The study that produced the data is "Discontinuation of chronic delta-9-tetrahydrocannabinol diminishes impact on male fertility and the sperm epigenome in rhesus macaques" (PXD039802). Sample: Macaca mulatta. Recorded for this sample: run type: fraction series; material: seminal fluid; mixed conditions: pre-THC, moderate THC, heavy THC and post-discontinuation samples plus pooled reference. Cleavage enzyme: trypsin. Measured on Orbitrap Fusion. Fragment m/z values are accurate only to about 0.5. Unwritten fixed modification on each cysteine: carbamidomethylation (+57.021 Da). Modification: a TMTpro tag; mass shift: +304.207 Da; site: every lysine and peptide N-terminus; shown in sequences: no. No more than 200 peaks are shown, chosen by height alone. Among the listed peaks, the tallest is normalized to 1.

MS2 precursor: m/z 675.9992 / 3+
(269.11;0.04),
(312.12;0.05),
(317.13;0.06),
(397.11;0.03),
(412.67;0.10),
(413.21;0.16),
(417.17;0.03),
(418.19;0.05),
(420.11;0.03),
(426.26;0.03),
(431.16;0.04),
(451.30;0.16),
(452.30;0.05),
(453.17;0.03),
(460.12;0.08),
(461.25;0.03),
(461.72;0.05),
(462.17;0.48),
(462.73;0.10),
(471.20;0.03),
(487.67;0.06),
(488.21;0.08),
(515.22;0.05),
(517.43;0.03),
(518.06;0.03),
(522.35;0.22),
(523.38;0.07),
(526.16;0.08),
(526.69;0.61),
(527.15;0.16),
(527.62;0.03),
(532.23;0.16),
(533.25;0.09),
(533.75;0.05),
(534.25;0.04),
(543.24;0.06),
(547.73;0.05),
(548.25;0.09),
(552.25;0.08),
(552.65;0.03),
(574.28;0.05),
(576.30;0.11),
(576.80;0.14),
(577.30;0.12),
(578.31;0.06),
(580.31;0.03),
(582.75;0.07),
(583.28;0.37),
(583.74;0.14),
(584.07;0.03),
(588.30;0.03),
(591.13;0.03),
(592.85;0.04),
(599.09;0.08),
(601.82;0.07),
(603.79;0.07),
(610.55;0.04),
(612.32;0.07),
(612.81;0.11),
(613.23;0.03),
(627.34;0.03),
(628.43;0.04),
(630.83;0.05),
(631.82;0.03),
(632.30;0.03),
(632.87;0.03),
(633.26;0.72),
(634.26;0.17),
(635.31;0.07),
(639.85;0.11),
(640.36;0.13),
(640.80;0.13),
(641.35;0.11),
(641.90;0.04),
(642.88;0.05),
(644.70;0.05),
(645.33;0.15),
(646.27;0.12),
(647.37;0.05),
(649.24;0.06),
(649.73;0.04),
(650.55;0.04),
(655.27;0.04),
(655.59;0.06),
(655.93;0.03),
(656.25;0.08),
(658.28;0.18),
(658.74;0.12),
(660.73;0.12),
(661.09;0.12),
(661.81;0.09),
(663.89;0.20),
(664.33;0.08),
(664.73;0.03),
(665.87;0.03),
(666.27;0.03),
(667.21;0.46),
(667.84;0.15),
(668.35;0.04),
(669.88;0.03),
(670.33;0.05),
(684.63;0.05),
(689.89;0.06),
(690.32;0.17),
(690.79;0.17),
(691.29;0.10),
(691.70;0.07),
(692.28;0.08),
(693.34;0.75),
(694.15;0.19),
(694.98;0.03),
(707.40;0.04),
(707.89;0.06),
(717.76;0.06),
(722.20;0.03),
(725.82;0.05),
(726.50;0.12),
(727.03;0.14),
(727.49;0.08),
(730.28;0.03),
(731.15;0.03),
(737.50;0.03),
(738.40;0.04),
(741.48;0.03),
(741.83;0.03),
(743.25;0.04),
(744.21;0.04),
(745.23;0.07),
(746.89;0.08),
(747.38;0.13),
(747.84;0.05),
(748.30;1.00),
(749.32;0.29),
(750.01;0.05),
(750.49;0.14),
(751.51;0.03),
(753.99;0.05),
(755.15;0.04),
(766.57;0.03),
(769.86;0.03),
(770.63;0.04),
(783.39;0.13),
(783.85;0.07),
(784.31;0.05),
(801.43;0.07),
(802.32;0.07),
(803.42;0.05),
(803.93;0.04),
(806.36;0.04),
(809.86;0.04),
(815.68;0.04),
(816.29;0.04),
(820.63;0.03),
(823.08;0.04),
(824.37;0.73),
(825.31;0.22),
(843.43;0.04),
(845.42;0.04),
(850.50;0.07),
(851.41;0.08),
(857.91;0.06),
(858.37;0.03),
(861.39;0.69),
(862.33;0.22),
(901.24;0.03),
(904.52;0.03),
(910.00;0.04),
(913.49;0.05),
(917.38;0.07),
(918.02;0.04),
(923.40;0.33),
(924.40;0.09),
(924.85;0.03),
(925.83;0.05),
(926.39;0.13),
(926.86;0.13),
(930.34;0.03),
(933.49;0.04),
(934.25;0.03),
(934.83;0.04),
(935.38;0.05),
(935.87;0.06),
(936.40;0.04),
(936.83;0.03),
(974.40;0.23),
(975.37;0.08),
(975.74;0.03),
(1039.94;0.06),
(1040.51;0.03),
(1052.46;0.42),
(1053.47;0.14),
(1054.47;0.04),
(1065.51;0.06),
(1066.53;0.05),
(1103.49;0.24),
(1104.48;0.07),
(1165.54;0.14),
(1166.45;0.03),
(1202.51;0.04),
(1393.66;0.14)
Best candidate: DSADMVELLDGYTHR
Confidence: 0.99
Formula: C80[13C]7H137N21[15N]2O30S
Calculated mass: 2024.9798 Da
Precursor error: -2.0 ppm
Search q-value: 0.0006
Neutral mass: 2024.976 Da
Residues whose order the peaks leave open: S2-D4
Labelled peaks:
312.12 y2
413.21 y3
420.11 b1
462.17 b6++
526.69 b7++
552.25 y9++
576.30 y4
583.28 b8++
633.26 y5
634.26 y5 isotope
639.85 b9++
658.28 y11-H2O++
667.21 y11++
693.34 b4
694.15 b4 isotope
748.30 y6
749.32 y6 isotope
824.37 b5
825.31 b5 isotope
861.39 y7
862.33 y7 isotope
923.40 b6
924.40 b6 isotope
926.86 b14++
974.40 y8
975.37 y8 isotope
1052.46 b7
1053.47 b7 isotope
1103.49 y9
1104.48 y9 isotope
1165.54 b8
1166.45 b8 isotope
1202.51 y10
1393.66 b10